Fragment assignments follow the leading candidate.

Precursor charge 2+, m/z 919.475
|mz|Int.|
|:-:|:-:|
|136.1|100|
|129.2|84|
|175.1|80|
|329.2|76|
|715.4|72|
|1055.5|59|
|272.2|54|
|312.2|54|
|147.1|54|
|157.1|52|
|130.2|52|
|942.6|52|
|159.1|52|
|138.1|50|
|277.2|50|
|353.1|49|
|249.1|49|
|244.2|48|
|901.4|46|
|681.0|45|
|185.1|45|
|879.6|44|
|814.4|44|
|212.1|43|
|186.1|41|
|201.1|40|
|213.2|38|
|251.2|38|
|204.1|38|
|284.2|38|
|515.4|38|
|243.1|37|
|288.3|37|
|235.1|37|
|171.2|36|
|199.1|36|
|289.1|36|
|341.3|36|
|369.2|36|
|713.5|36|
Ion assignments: y1 +R 175.1 | y3 +PG 329.2 | y5 +SV 515.4 | y7 +VT 715.4 | y8 +V 814.4 | y9 +Q 942.6 | y10 +L 1055.5 | y1-H2O 157.1 | b2-H2O 212.1 | a3 369.2
Candidate: KTS[Phospho]SGLELQVVTSVPGR
P(correct): 40%
Close rivals: KTSS[Phospho]GLELQVVTSVPGR (40%); KT[Phospho]SSGLELQVVTSVPGR (10%)
Taxon: Mus musculus

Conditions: The sample was taken from Mus musculus. The experiment used Orbitrap Fusion Lumos as its mass spectrometer. The fragment scans are low resolution (about ±0.5 m/z).